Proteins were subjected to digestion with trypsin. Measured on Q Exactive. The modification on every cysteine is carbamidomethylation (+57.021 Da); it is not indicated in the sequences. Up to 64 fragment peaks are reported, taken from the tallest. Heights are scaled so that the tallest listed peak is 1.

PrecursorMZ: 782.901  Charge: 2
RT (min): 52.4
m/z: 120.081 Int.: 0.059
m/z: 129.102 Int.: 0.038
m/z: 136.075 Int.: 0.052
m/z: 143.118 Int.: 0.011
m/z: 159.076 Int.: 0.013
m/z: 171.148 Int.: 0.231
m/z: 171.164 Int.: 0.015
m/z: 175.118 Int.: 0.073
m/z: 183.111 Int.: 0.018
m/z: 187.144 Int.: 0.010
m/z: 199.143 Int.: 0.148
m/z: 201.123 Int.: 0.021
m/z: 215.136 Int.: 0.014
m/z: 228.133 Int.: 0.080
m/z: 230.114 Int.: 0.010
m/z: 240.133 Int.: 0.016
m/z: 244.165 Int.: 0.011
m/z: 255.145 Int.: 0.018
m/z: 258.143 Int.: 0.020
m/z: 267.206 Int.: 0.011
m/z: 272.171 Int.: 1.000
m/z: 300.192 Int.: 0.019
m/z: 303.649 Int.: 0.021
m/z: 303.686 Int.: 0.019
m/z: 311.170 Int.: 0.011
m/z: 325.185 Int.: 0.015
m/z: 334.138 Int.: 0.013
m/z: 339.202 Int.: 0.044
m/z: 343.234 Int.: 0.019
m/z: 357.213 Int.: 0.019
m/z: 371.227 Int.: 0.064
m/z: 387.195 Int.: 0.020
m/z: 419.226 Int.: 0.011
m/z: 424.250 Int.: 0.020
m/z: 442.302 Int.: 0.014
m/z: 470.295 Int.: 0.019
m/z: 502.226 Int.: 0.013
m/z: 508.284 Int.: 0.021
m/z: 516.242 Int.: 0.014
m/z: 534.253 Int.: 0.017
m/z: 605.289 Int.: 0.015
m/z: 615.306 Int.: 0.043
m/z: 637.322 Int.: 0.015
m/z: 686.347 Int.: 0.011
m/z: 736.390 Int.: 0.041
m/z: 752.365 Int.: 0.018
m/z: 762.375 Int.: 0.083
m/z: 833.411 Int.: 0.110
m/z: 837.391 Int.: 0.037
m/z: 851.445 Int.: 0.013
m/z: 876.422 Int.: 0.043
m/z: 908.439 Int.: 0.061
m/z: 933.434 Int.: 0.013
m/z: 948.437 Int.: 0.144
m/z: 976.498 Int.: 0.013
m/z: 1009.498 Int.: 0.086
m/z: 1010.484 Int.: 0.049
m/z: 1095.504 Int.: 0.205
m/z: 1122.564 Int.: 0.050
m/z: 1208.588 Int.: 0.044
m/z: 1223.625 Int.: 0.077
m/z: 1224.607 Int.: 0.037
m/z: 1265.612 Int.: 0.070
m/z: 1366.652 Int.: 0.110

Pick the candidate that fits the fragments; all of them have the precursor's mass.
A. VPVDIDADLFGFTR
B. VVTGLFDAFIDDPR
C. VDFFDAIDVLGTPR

B; VVTGLFDAFIDDPR. Series b and y, matched ions: 1 for A, 16 for B and 2 for C.

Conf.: high
Assignments:
y1: 175.118
y2: 272.171
y3: 387.195
y4: 502.226
y5: 615.306
y6: 762.375
y7: 833.411
y8: 948.437
y9: 1095.504
y10: 1208.588
y11: 1265.612
y12: 1366.652
b2: 199.143
b3: 300.192
b4: 357.213
b5: 470.295
y2-NH3: 255.145
b4-H2O: 339.202
a2: 171.148
a5: 442.302
int TG: 159.076
int VT-H2O: 183.111
int VT: 201.123
int VTG-H2O: 240.133
int VTG: 258.143
int FDA: 334.138
int VTGL: 371.227
int TGLF: 419.226
F immonium: 120.081